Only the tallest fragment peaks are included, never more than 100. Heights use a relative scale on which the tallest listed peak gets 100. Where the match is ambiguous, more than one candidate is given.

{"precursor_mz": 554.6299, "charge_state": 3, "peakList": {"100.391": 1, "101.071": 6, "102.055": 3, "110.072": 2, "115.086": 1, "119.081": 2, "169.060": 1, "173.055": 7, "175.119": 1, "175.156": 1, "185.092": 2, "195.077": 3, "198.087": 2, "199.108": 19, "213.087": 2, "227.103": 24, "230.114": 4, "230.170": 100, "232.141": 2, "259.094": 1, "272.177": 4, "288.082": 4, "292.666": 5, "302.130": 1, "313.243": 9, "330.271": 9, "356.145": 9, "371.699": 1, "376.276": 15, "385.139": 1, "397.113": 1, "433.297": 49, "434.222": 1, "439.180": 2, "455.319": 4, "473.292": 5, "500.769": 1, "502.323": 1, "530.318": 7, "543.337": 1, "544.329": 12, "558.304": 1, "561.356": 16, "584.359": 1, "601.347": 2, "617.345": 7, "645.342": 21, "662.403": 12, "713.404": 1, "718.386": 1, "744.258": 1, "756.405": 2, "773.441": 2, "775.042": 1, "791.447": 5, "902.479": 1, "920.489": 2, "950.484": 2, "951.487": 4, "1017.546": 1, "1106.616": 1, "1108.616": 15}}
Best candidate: DGDK[TMT6plex]PEETQGK[TMT6plex]
Confidence: very strong, 99%
Modifications: a TMT 6/10/11-plex tag on K4 and a TMT 6/10/11-plex tag on K11; Chemical formula: C64[13C]8H118N16[15N]2O26; Monoisotopic mass: 1660.8674 Da; Cleavages seen: 9 of 10; Species: Homo sapiens
Identified fragments: immonium Q = 101.071 | immonium E = 102.055 | b2 = 173.055 | cleaved tag = 230.170 | b3 = 288.082 | PEE internal = 356.145 | b5²⁺ = 371.699 | y1 = 376.276 | y2 = 433.297 | y3-NH3 = 544.329 | y3 = 561.356 | K[TMT6plex]PE internal = 584.359 | a4 = 617.345 | b4 = 645.342 | y4 = 662.403 | K[TMT6plex]PEE internal = 713.404 | y5-H2O = 773.441 | y5 = 791.447 | y6-H2O = 902.479 | y6 = 920.489 | y7 = 1017.546

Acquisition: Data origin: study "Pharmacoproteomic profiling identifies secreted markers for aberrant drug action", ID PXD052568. In terms of species, the sample is from Homo sapiens. Recorded for this sample: strain: HepaRG. Proteolysis: trypsin.